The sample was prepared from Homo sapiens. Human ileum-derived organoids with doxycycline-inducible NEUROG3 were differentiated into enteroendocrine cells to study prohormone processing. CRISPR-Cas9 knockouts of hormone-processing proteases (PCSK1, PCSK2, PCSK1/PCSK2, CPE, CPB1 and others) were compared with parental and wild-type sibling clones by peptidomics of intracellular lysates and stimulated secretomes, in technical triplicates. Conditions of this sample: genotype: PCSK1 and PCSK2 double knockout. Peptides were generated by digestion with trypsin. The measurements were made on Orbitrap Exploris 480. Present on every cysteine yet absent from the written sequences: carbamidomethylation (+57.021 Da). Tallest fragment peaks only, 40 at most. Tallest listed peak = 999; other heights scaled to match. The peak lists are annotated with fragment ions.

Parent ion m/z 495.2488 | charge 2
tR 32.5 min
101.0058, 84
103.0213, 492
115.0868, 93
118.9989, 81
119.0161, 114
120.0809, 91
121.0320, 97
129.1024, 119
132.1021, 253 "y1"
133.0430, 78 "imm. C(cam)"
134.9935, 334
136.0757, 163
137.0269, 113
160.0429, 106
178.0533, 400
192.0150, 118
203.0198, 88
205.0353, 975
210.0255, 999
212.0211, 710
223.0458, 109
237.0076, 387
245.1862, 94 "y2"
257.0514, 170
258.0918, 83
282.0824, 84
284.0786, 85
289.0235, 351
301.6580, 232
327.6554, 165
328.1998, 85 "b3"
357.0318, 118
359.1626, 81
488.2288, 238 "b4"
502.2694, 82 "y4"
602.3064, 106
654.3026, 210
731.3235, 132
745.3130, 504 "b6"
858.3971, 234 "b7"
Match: KAQCPCIL
Match confidence: good, 95%
Modified residues: only the fixed ones | Molecular formula: C41H72N12O12S2 | Mass error: -0.4 ppm | Matched intensity: 17% | Cleavages seen: 4 of 7 | Precursor neutral mass: 988.483 Da | Order taken from the database: K1-Q3, P5-C6